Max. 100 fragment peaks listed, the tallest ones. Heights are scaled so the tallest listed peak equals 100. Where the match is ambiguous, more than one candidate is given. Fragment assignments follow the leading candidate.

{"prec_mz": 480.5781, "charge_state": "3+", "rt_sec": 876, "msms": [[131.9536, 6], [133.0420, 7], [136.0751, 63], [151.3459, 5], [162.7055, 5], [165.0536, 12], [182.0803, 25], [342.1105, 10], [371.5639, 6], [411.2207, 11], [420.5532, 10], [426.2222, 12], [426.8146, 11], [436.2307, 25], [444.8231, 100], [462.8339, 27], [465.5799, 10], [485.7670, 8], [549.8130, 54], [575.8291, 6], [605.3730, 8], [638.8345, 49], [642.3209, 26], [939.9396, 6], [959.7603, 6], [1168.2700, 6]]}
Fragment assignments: 182.0803 is y1+ | 342.1105 is y2+ | 642.3209 is y10++ | 436.2307 is b8++ | 485.7670 is b9++ | 549.8130 is b10++ | 133.0420 is immonium C(cam) | 136.0751 is immonium Y
Best candidate: GVGVRMRDVKC(cam)Y
How sure: 90%
Could also be: none close
PTMs: carbamidomethylation on C11
Formula: C60H102N20O17S2
Matched intensity: 43%
Bonds covered: 5 of 11
Protein: ADAMTS-like protein 2 (Adamtsl2, Q7TSK7)
Position in protein: 876-887
Observed mass: 1438.712 Da
Cleavage: one end was not made by the enzyme

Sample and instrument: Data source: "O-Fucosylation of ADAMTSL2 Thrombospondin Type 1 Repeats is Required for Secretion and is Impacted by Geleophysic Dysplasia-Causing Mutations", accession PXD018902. Species sampled: Mus musculus. The study maps glycan modifications on the thrombospondin type 1 repeats of ADAMTSL2, including O-fucosylation, glucose-fucose elongation, C-mannosylation and N-glycosylation. Recombinant mouse ADAMTSL2 (wild type or the geleophysic dysplasia mutant S641L) was expressed in HEK293T cells, purified and digested with trypsin or chymotrypsin for glycopeptide mass spectrometry. The sample: strain: HEK293T (expression host); material: purified recombinant ADAMTSL2-Myc-6xHis protein. enzyme=chymotrypsin. Run on Q Exactive, fragmented with HCD.